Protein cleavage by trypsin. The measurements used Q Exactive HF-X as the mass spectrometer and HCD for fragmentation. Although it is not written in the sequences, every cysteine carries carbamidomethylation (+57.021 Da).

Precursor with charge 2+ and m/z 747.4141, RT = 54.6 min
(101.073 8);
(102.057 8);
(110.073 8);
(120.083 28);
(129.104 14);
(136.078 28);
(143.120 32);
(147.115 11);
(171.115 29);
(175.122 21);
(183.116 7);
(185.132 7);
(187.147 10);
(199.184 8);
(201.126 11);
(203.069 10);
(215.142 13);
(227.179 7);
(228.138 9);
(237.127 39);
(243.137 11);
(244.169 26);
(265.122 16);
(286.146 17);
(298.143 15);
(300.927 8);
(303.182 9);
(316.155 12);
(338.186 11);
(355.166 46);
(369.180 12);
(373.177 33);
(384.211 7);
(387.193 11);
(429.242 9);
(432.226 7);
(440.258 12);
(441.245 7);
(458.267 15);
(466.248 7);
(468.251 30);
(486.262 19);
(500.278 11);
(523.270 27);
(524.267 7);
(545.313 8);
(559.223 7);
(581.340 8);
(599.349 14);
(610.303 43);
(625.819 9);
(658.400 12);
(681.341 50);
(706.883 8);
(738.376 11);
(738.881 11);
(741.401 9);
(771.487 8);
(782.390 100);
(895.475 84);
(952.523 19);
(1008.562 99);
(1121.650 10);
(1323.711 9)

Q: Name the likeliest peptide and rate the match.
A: AVDSILLTASGGSFR
Probability correct: 99%

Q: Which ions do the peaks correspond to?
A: immonium F (120.083) | a2 (143.120) | b2 (171.115) | y1 (175.122) | int SI-H2O (183.116) | int LT-CO (187.147) | int IL-CO (199.184) | int SI (201.126) | int DS (203.069) | int LT (215.142) | int IL (227.179) | b3 (286.146) | int DSI-H2O (298.143) | int DSI (316.155) | b4-H2O (355.166) | b4 (373.177) | int DSIL (429.242) | a5 (458.267) | y4 (466.248) | b5-H2O (468.251) | b5 (486.262) | y5 (523.270) | b6-H2O (581.340) | b6 (599.349) | y6 (610.303) | y7 (681.341) | y8 (782.390) | y9 (895.475) | y10 (1008.562) | y11 (1121.650) | y13 (1323.711)

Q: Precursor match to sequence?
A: Against the calculated m/z of 747.4016, the error is +16.8 ppm.